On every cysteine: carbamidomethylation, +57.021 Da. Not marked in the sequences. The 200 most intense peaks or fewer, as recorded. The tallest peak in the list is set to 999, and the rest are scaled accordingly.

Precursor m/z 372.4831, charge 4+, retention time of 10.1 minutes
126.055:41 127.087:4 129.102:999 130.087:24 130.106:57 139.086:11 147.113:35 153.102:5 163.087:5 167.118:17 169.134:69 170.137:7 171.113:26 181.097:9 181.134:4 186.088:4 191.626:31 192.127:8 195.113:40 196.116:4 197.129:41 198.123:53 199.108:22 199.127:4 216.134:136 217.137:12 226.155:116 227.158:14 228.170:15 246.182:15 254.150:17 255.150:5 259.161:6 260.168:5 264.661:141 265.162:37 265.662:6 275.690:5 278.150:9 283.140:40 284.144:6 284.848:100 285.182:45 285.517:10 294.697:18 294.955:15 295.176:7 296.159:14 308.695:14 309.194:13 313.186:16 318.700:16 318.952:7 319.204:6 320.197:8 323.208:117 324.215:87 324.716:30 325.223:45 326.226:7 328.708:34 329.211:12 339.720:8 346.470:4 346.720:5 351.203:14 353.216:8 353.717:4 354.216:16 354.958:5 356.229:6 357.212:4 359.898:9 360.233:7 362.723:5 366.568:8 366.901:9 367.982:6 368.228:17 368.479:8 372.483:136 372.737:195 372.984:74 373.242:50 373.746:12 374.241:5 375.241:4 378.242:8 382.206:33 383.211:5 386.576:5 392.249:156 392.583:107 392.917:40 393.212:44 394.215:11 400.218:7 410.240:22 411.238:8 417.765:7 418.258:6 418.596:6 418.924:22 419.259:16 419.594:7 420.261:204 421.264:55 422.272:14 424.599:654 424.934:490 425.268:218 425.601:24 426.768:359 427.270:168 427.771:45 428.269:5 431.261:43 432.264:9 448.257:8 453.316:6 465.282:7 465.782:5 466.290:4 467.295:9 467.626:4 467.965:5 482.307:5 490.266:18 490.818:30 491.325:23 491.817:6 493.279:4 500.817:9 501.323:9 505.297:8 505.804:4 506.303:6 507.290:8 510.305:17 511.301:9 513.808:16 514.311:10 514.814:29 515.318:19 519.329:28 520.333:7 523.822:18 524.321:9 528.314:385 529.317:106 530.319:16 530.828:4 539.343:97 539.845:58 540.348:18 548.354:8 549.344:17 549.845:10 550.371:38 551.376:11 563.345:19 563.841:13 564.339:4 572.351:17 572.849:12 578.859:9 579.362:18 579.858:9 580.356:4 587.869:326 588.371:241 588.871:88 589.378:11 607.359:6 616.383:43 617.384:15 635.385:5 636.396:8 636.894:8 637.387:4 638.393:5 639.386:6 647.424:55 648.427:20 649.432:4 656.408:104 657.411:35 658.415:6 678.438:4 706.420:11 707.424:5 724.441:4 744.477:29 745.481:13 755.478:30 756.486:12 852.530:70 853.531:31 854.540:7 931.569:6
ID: SKPPPKPVKPGQVK
Confidence in the match: 99%
Next best: n/a
Mods: none | Molecular formula: C69H119N19O17 | Theoretical neutral mass: 1485.9031 Da | Precursor error: +0.1 ppm | Matched intensity: 88% | Bonds covered: 13 of 13 | Residues the ladder does not order: none
Fragment ions: y1 = 147.11, y2 = 246.18, y3 = 374.24, y4 = 431.26, y5 = 528.31, y5^2 = 264.66, y6 = 656.41, y6^2 = 328.71, y7 = 755.48, y7^2 = 378.24, y8 = 852.53, y8^2 = 426.77, y8^3 = 284.85, y9^2 = 490.82, y10^2 = 539.34, y10^3 = 359.90, y11^2 = 587.87, y11^3 = 392.25, y12^2 = 636.40, y12^3 = 424.60, y12^4 = 318.70, y13^3 = 467.30, b2 = 216.13, b3 = 313.19, b4 = 410.24, b5 = 507.29, b5^2 = 254.15, b6 = 635.39, y1-18 = 129.10, y1-17 = 130.09, y2-18 = 228.17, y3-18 = 356.23, y3-17 = 357.21, y6-17 = 639.39, y6-17^2 = 320.20, y8-17^2 = 418.26, y9-17^2 = 482.31, y10-17^2 = 530.83, y11-17^2 = 579.36, b2-18 = 198.12, b2-17 = 199.11, b3-18 = 295.18, b3-17 = 296.16, b4-17 = 393.21, b5-17 = 490.27, parent-18^4 = 367.98, parent-17^4 = 368.23, parent^4 = 372.48, int PP-28 = 167.12, int PV-28 = 169.13, int GQ = 186.09, int PP = 195.11, int PV = 197.13, int KP = 226.16, int PGQ = 283.14, int KPP = 323.21, int KPV = 325.22, int PGQV = 382.21, int KPGQ = 411.24, int KPPP = 420.26, int KPVK = 453.32, int PPKPV = 519.33, int PKPVK = 550.37, int PVKPGQ = 607.36, int PPPKPV = 616.38, int PPKPVK = 647.42, y1-18 13C = 130.11, int PV-28 13C = 170.14, int PP 13C = 196.12, b2-18 13C = 199.13, b2 13C = 217.14, int KP 13C = 227.16, y5^2 13C = 265.16, y5^2 13C2 = 265.66, int PGQ 13C = 284.14, y8^3 13C = 285.18, y8^3 13C2 = 285.52, y12^4 13C = 318.95, y12^4 13C2 = 319.20, int KPV 13C = 326.23, y6^2 13C = 329.21, y10^3 13C = 360.23, parent-17^4 13C = 368.48, parent^4 13C = 372.74, parent^4 13C2 = 372.98, int PGQV 13C = 383.21, y11^3 13C = 392.58, y11^3 13C2 = 392.92, b4-17 13C = 394.22, int KPPP 13C = 421.26, y12^3 13C = 424.93, y12^3 13C2 = 425.27, y12^3 13C3 = 425.60, y8^2 13C = 427.27, y8^2 13C2 = 427.77, y8^2 13C3 = 428.27, y4 13C = 432.26, y13^3 13C = 467.63, y13^3 13C2 = 467.97, int PPKPV 13C = 520.33, y5 13C = 529.32, y5 13C2 = 530.32, y10^2 13C = 539.85, y10^2 13C2 = 540.35, int PKPVK 13C = 551.38, y11^2 13C = 588.37, y11^2 13C2 = 588.87, y11^2 13C3 = 589.38, int PPPKPV 13C = 617.38, y12^2 13C = 636.89, int PPKPVK 13C = 648.43, int PPKPVK 13C2 = 649.43, y6 13C = 657.41, y6 13C2 = 658.42, y7 13C = 756.49, y8 13C = 853.53, y8 13C2 = 854.54

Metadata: Sample details: run type: standard. Precursor fragmentation: HCD. Source: synthetic peptides.